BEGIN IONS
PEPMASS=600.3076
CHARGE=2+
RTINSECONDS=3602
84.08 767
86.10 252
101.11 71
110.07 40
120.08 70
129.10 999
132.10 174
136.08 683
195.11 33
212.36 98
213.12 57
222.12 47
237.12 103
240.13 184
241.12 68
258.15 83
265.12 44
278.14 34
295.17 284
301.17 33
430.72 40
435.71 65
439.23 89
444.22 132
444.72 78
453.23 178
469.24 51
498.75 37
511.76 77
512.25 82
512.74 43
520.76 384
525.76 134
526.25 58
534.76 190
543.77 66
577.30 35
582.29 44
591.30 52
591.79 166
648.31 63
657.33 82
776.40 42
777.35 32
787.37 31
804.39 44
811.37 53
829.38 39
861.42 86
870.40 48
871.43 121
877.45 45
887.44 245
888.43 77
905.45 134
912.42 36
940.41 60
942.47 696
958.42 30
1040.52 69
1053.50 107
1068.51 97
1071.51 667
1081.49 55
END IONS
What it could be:
- KEAGRDFTYL, probability 0.99
Modifications: none | Molecular formula: C54H82N14O17 | Calculated monoisotopic mass: 1198.5982 Da | Error: +2.0 ppm | Intensity explained: 68% | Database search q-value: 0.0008 | Stretches of unproven order: G4-D6
Fragment annotation:
* 132.10 = y(1)
* 295.17 = y(2)
* 871.43 = y(7)
* 942.47 = y(8)
* 1071.51 = y(9)
* 258.15 = b(2)
* 657.33 = b(6)
* 804.39 = b(7)
* 905.45 = b(8)
* 453.23 = b(8)++
* 1068.51 = b(9)
* 534.76 = b(9)++
* 1053.50 = y(9)-H2O
* 240.13 = b(2)-H2O
* 241.12 = b(2)-NH3
* 787.37 = b(7)-NH3
* 887.44 = b(8)-H2O
* 888.43 = b(8)-NH3
* 444.22 = b(8)-H2O++
* 444.72 = b(8)-NH3++
* 525.76 = b(9)-H2O++
* 526.25 = b(9)-NH3++
* 101.11 = a(1)
* 1040.52 = a(9)
* 591.30 = prec-H2O++
* 591.79 = prec-NH3++
* 237.12 = TY-CO internal
* 265.12 = TY internal
* 84.08 = imm(K-NH3)
* 86.10 = imm(L/I)
* 120.08 = imm(F)
* 136.08 = imm(Y)

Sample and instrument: Species of origin: Homo sapiens. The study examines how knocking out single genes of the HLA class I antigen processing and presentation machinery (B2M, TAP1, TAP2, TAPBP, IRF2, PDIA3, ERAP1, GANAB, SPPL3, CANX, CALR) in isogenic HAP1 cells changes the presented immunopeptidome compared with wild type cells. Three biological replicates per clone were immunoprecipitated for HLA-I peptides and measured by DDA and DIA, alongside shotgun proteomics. Sample conditions: strain: HAP1; material: cultured cells; extract: HLA class I immunopeptides (W6/32 immunoprecipitation). Data were acquired on peptides that had not been treated with a protease. MS/MS on Q Exactive HF, fragmentation by HCD.